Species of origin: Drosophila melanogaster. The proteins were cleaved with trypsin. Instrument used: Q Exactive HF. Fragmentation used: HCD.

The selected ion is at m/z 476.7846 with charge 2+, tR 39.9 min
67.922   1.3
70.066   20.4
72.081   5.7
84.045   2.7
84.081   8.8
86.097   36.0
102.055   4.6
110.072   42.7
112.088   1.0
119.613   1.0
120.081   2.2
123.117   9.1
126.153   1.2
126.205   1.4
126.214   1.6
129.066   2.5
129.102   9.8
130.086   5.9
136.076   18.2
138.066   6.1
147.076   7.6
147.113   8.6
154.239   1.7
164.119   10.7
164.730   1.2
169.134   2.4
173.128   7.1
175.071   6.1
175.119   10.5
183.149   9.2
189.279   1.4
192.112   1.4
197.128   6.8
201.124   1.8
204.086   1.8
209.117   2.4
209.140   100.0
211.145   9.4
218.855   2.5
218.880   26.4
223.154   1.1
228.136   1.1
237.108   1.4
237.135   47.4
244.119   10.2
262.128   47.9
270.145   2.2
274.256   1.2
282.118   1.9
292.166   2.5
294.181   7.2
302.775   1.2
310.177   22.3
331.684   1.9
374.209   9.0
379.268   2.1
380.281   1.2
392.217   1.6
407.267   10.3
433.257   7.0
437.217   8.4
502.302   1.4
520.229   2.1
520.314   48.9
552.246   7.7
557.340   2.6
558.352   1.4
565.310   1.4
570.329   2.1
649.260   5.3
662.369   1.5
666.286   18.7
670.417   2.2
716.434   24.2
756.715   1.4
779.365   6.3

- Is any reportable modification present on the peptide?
  No, nothing to report.

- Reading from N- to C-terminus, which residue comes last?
  Lysine, K.

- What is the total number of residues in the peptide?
  It contains 8 residues.

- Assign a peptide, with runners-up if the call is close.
  HVPVPIYK
Confidence: 0.95
Runners-up: -

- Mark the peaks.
  a2 209.140; y4 520.314; b2 237.135; immonium H 110.072; immonium L/I 86.097; y6 716.434; y2 310.177; immonium P 70.066; immonium Y 136.076; internal PVPI 407.267; y1-18 129.102; internal PI 211.145; internal PI-28 183.149; internal PIY 374.209; immonium K-17 84.081; y1 147.113; internal PVP 294.181; b4 433.257; internal VP 197.128; y1-17 130.086; immonium V 72.081; y2-18 292.166; internal VP-28 169.134; internal PVPIY 570.329; y4-18 502.302
Probable co-eluting peptide: SSLNDFDR, 2+, precursor 477.22. Ions: b2 175.071; y1 175.119; y3 437.217; y4 552.246; y5 666.286; y6 779.365